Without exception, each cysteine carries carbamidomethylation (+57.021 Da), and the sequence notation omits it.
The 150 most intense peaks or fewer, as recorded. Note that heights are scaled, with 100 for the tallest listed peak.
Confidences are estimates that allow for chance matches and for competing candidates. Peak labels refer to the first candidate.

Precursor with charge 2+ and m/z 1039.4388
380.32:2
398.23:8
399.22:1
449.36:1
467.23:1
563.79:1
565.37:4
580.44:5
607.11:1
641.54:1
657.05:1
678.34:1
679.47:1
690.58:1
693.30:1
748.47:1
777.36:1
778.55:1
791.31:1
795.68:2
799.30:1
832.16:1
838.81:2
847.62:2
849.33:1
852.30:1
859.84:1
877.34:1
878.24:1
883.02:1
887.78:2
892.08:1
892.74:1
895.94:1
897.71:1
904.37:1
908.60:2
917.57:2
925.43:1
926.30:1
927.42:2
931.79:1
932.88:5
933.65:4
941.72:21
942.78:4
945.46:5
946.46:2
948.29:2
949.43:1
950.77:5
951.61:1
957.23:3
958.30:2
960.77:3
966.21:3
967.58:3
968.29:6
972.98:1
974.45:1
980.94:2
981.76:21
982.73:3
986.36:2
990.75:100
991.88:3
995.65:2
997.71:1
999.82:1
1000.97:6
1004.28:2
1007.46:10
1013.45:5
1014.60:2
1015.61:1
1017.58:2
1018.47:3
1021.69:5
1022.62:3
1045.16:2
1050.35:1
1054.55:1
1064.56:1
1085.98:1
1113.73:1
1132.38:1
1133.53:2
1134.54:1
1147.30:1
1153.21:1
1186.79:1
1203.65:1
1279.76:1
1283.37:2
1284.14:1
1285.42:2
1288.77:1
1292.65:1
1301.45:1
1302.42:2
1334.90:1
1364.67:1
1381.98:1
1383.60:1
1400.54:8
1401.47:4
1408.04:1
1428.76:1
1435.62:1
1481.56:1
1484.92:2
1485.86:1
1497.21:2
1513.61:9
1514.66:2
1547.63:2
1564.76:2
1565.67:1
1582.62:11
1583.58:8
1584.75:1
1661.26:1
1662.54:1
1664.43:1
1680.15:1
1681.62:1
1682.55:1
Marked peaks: 398.23: y4, 565.37: y5 +S(ph), 945.46: y9, 1133.53: b10, 1400.54: b13 +PAV, 1513.61: b14 +L, 380.32: y4-H2O, 580.44: y6-H3PO4, 927.42: y9-H2O, 1564.76: y15-H3PO4, 1582.62: b15-H3PO4, 990.75: precursor-H3PO4++, 946.46: y9 iso1, 1134.54: b10 iso1, 1401.47: b13 iso1, 1514.66: b14 iso1, 1565.67: y15-H3PO4 iso1, 1583.58: b15-H3PO4 iso1
Hits:
1. ASEQNQHGNS(ph)PAVLS(ph)PPGK	0.99
Modified residues: phosphorylation on S10 and phosphorylation on S15 | Elemental formula: C80H130N26O35P2 | Calculated mass: 2076.8667 Da | Precursor error: -1.8 ppm | Bond coverage: 4 of 18 | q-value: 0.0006 | Order not shown by the fragments: A1-S10, P11-V13, P16-K19

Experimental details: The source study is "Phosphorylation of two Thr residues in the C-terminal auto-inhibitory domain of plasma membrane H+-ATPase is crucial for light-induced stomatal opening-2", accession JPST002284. Sample organism: Arabidopsis thaliana. Phosphoproteome analysis of Arabidopsis guard cell protoplasts from wild type and phot1-5 phot2-1 mutant, kept under red light with or without a blue light pulse. The aim is to find which H+-ATPase sites are phosphorylated in response to blue light in a phototropin-dependent way. Guard cell protoplasts, TCA precipitation, urea lysis, reduction/alkylation, Lys-C/trypsin digestion, HAMMOC titania phosphopeptide enrichment, nanoLC C18 (80 min gradient), LTQ-Orbitrap DDA. Sample conditions: material: guard cell protoplasts; extract: phosphopeptide enrichment (HAMMOC titania). Enzyme: trypsin. Note that the instrument was LTQ Orbitrap. Low-resolution MS/MS; allow 0.5 m/z on fragment masses.